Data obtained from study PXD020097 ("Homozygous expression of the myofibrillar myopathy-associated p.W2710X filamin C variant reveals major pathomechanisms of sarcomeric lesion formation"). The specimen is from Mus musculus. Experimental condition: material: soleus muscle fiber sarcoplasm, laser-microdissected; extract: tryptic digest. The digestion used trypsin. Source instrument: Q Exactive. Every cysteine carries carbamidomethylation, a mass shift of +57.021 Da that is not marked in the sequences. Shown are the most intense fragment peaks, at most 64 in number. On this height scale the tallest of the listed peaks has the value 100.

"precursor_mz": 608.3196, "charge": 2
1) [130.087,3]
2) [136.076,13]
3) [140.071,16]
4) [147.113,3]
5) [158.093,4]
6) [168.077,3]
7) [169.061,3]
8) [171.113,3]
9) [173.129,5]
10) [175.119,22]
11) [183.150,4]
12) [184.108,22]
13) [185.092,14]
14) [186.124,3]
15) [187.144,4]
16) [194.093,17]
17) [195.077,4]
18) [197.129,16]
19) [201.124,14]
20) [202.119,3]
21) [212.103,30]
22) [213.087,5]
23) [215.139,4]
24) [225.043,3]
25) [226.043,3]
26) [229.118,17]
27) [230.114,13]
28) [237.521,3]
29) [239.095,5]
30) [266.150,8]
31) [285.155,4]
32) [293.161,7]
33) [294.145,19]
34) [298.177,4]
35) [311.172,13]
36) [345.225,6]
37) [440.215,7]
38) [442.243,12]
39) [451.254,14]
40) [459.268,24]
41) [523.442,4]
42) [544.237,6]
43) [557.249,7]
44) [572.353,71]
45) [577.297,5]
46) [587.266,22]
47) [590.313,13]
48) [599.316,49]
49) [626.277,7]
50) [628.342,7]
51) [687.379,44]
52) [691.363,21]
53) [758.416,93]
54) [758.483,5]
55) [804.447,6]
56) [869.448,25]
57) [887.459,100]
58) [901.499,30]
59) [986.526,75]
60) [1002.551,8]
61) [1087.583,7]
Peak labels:
y1-NH3+	158.093
internal GL	171.113
internal TV-CO	173.129
y1+	175.119
internal TV	201.124
a2+	202.119
b2-H2O+	212.103
b2-NH3+	213.087
internal VE	229.118
b2+	230.114
internal ING	285.155
b3-H2O+	311.172
y3+	345.225
b4-H2O+	440.215
y4-NH3+	442.243
y4+	459.268
y5+	572.353
precursor-H2O++	599.316
b6-H2O+	626.277
y6+	687.379
y7+	758.416
y8-H2O+	869.448
y8+	887.459
y9+	986.526
y10+	1087.583
Assignment: QTVEADINGLR
Chance of being right: 99%
Also possible: none in contention
Formula: C50H86N16O19 | Calculated monoisotopic mass: 1214.6255 Da | Share of listed intensity explained: 67% | Bond coverage: 9 of 10 | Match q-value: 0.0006 | Protein's organism: Mus musculus | Residues whose order the peaks leave open: G9-L10